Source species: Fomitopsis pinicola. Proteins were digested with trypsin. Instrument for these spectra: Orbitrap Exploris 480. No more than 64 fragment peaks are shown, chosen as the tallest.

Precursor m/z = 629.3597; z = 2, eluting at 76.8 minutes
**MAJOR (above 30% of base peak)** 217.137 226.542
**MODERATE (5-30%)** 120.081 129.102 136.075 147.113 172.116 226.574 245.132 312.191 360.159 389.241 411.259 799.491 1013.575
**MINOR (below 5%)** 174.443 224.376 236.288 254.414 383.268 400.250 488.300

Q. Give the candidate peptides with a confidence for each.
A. MLDVPTLVIEK
Est. probability: 99%

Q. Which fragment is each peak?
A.
129.102: y1-H2O
147.113: y1
217.137: a2
245.132: b2
312.191: internal-PTL
360.159: b3
389.241: y3
400.250: y7++
411.259: internal-VPTL
488.300: y4
799.491: y7
1013.575: y9